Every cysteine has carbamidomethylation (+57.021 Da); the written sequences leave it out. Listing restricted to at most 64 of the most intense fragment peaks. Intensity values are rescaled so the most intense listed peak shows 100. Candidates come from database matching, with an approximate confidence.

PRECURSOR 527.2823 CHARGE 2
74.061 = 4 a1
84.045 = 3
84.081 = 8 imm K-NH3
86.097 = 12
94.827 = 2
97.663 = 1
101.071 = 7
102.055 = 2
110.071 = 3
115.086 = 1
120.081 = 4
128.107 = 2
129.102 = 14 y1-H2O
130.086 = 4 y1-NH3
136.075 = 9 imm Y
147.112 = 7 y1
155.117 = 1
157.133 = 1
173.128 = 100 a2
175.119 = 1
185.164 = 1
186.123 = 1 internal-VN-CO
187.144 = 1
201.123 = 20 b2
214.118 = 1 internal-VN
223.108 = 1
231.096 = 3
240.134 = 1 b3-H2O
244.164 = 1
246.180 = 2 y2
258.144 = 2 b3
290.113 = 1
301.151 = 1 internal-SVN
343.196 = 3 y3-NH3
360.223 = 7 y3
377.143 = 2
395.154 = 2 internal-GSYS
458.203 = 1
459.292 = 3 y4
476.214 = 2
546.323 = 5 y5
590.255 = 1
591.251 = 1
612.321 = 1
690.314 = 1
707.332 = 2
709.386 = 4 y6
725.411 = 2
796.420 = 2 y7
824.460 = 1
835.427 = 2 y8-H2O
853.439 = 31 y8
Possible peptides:
- TVGSYSVNVK, probability 99%
Calculated monoisotopic mass: 1052.5502 Da; Error: -0.2 ppm; Explained intensity: 79%; Bonds covered: 8 of 9; Residues the ladder does not order: T1-V2

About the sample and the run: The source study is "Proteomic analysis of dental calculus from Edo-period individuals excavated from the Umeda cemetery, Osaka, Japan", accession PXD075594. The sample: organism: Homo sapiens; material: dental calculus (archaeological). Protein digestion was performed with trypsin. Setup: Q Exactive Plus, HCD.